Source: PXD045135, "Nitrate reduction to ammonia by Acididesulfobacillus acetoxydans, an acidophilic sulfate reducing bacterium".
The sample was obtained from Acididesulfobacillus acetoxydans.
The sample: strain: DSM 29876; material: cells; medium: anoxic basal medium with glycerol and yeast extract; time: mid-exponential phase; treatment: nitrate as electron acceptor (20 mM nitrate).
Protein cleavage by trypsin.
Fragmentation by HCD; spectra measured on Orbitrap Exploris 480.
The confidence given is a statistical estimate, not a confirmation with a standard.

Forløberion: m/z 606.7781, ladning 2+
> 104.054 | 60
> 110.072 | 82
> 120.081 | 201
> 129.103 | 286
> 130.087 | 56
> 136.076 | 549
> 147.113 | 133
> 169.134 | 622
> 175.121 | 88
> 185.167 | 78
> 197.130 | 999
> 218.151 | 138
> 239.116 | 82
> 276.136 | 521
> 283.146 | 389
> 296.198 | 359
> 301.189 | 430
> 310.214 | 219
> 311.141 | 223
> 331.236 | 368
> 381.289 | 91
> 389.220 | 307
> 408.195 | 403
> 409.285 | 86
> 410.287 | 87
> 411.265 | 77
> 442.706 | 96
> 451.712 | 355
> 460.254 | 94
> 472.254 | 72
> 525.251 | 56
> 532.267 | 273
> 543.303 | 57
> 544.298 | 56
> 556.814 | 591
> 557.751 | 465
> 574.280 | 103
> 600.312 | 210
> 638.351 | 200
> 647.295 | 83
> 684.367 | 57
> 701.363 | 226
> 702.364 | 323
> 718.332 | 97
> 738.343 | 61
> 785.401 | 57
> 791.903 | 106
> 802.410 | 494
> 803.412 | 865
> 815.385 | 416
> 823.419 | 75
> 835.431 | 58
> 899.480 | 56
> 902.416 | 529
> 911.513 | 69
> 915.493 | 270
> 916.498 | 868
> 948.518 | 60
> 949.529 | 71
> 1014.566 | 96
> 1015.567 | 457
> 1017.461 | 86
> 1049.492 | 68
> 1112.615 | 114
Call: YFSPADHGYR
Assignment confidence: confident, 99%
Mods: none; Elemental formula: C56H73N15O16; Calculated mass: 1211.5360 Da; Precursor mass error: +4.7 ppm; Matched intensity: 26%; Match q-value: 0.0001; Protein's organism: Acididesulfobacillus acetoxydans
Fragment annotation:
- 110.072: immonium H
- 120.081: immonium F
- 136.076: immonium Y
- 175.121: y1
- 283.146: a2
- 311.141: b2
- 408.195: y7(2+)
- 442.706: y8-18(2+)
- 451.712: y8(2+)
- 525.251: y9(2+)
- 532.267: y4
- 647.295: y5
- 718.332: y6
- 815.385: y7
- 902.416: y8
- 1049.492: y9
Probably co-isolated: VPVITTGAGNPGK [z=2] - y1 147.113, b2 197.130, b3 296.198, y3 301.189, b4 409.285, y5 472.254, y7 600.312, y8 701.363, y9 802.410, y10 915.493, y11 1014.566